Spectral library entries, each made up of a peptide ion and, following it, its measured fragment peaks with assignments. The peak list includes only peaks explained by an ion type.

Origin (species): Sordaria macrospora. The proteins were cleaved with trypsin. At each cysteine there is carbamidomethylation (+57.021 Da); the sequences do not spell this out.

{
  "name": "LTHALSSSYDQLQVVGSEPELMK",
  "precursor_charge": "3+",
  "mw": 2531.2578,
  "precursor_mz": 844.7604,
  "mzs": [227.103, 242.150, 243.133, 244.093, 278.154, 340.187, 352.198, 391.239, 423.234, 536.320, 617.331, 623.352, 746.377, 779.405, 797.417, 833.406, 872.412, 890.432, 942.469, 960.479, 989.498, 1075.504, 1088.569, 1185.539, 1198.605, 1199.606, 1203.562, 1216.622, 1316.656, 1427.681, 1444.721, 1543.776],
  "intensities": [5, 8, 6, 9, 5, 9, 5, 7, 12, 13, 52, 8, 7, 10, 7, 19, 6, 100, 11, 7, 100, 37, 43, 11, 6, 9, 64, 16, 20, 6, 18, 5],
  "label": ["internal-EP", "internal-QL", "internal-EL", "internal-DQ", "y2", "internal-PEL", "b3", "y3", "b4", "b5", "y5", "b6", "y6", "b8-H2O", "b8", "y7", "y8-H2O", "y8", "b9-H2O", "b9", "y9", "b10", "y10", "b11-H2O", "y11-H2O", "y11-NH3", "b11", "y11", "b12", "b13-NH3", "b13", "b14"]
}
ID confidence: 0.99

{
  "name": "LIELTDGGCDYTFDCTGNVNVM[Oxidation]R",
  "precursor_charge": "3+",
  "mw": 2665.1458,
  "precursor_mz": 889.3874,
  "mzs": [199.180, 215.140, 227.175, 243.133, 322.154, 356.218, 421.223, 471.267, 535.265, 634.337, 684.376, 741.400, 748.377, 805.397, 842.447, 906.444, 1002.476, 1066.473, 1074.483, 1117.504, 1181.505, 1219.534, 1237.531, 1320.565, 1328.570],
  "intensities": [78, 13, 63, 17, 29, 71, 17, 45, 81, 31, 19, 81, 20, 100, 41, 62, 53, 47, 23, 57, 53, 13, 16, 15, 13],
  "label": ["a2", "internal-LT", "b2", "internal-IE", "y2", "b3", "y3", "y4-CH4SO", "y4", "y5", "y6-CH4SO", "y7-CH4SO", "y6", "y7", "y8-CH4SO", "y8", "y9-CH4SO", "y9", "b10", "y10-CH4SO", "y10", "b11-H2O", "b11", "b12-H2O", "y11"]
}
ID confidence: 0.99

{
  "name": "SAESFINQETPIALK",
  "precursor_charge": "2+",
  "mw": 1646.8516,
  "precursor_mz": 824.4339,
  "mzs": [120.079, 130.087, 147.113, 159.076, 199.072, 207.112, 217.082, 235.107, 260.197, 270.109, 282.181, 288.118, 331.234, 357.142, 395.265, 473.198, 504.208, 522.221, 541.370, 617.292, 642.421, 771.460, 881.505, 882.497, 899.525, 996.534, 1013.560, 1126.648, 1273.714, 1360.750],
  "intensities": [9, 6, 14, 34, 7, 7, 5, 8, 13, 6, 10, 16, 27, 18, 7, 5, 20, 12, 68, 5, 24, 26, 5, 11, 21, 12, 100, 59, 19, 16],
  "label": ["Imm-F", "y1-NH3", "y1", "b2", "internal-ES-H2O", "internal-SF-CO", "internal-ES", "internal-SF", "y2", "b3-H2O", "internal-PIA", "b3", "y3", "b4-H2O", "internal-PIAL", "internal-NQET", "b5-H2O", "b5", "y5", "b6-H2O", "y6", "y7", "y8-H2O", "y8-NH3", "y8", "y9-NH3", "y9", "y10", "y11", "y12"]
}
ID confidence: 0.99

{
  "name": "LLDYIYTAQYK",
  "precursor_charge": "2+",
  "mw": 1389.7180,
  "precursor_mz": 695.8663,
  "mzs": [101.070, 129.102, 136.075, 147.113, 199.180, 200.103, 227.174, 229.119, 249.159, 251.102, 265.117, 277.154, 279.097, 301.149, 310.176, 342.201, 392.180, 420.223, 421.204, 438.234, 464.211, 477.269, 505.264, 509.271, 555.244, 610.318, 755.364, 773.382, 886.466, 1049.526, 1164.555, 1277.629],
  "intensities": [2, 5, 16, 5, 100, 4, 38, 2, 9, 14, 5, 8, 13, 7, 15, 57, 30, 7, 12, 11, 10, 19, 15, 26, 3, 30, 3, 91, 47, 31, 71, 8],
  "label": ["Imm-Q", "y1-H2O", "Imm-Y", "y1", "a2", "internal-AQ", "b2", "internal-LD", "internal-YI-CO", "internal-DY-CO", "internal-YT", "internal-YI", "internal-DY", "internal-TAQ", "y2", "b3", "internal-LDY", "y3-H2O", "y3-NH3", "y3", "internal-YTAQ", "a4", "b4", "y4", "internal-DYIY", "y5", "y6-H2O", "y6", "y7", "y8", "y9", "y10"]
}
ID confidence: 0.99